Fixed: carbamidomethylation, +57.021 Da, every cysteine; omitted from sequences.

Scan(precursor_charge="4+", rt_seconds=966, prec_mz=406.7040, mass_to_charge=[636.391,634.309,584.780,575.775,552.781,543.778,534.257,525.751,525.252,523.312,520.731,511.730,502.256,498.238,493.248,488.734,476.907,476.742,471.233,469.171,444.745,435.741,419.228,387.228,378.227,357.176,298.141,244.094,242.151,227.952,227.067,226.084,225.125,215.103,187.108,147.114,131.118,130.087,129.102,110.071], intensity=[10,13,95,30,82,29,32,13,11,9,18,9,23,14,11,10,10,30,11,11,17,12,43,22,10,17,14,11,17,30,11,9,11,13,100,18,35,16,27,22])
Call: LQDVTDDHIRM(+15.99)HK
ID confidence: 99%
Modifications: oxidation on M11 | Bonds covered: 7 of 12 | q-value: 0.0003 | Order taken from the database: L1-Q2, H8-H12
Annotation: H immonium at 110.071, y1-H2O at 129.102, y1-NH3 at 130.087, y1 at 147.114, b2-NH3 at 225.125, b2 at 242.151, b3 at 357.176, y6-CH4SO^2+ at 387.228, y6^2+ at 419.228, y7-CH4SO^2+ at 444.745, TDDH internal at 469.171, y7^2+ at 476.742, y8-CH4SO^2+ at 502.256, y4-CH4SO at 523.312, y8-H2O^2+ at 525.252, y8-NH3^2+ at 525.751, y8^2+ at 534.257, y9-CH4SO^2+ at 552.781, y9-H2O^2+ at 575.775, y9^2+ at 584.780, y10^2+ at 634.309, y5-CH4SO at 636.391

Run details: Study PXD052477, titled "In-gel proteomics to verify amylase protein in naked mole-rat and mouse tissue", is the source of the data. Organisms in this study: Mus musculus and Heterocephalus glaber. Conditions of this sample: extract: in-gel tryptic digest. The proteins underwent trypsin digestion. Data were collected with HCD fragmentation on Orbitrap Exploris 480.